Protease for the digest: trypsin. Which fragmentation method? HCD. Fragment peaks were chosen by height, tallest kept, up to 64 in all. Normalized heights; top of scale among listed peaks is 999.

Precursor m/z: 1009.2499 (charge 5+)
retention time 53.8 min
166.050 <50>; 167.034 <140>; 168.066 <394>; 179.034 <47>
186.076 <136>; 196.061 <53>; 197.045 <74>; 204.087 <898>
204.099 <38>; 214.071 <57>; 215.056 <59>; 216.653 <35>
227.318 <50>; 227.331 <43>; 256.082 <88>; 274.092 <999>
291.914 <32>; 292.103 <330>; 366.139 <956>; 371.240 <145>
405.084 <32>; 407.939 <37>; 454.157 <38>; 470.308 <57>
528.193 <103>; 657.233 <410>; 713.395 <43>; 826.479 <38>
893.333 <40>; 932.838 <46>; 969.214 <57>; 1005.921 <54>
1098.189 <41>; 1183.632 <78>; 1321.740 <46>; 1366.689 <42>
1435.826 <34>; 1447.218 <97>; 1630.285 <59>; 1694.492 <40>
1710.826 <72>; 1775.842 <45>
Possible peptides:
1. VSNQTLSLFFTVLQDVPVR carrying about 2879 Da of N-glycan of unsettled composition (0.90)
Labelled peaks:
166.050 <50> n/a; 167.034 <140> n/a; 168.066 <394> HexNAc-2H2O; 179.034 <47> n/a
186.076 <136> HexNAc-H2O; 196.061 <53> n/a; 197.045 <74> n/a; 204.087 <898> HexNAc
204.099 <38> n/a; 214.071 <57> n/a; 215.056 <59> n/a; 216.653 <35> n/a
227.318 <50> n/a; 227.331 <43> n/a; 256.082 <88> n/a; 274.092 <999> NeuAc-H2O
291.914 <32> n/a; 292.103 <330> NeuAc; 366.139 <956> HexHexNAc; 371.240 <145> y3
405.084 <32> n/a; 407.939 <37> n/a; 454.157 <38> n/a; 470.308 <57> y4
528.193 <103> Hex2HexNAc; 657.233 <410> HexHexNAcNeuAc; 713.395 <43> y6; 826.479 <38> y7
893.333 <40> n/a; 932.838 <46> n/a; 969.214 <57> n/a; 1005.921 <54> n/a
1098.189 <41> n/a; 1183.632 <78> Y1^2; 1321.740 <46> n/a; 1366.689 <42> n/a
1435.826 <34> n/a; 1447.218 <97> Y4^2; 1630.285 <59> n/a; 1694.492 <40> n/a
1710.826 <72> n/a; 1775.842 <45> n/a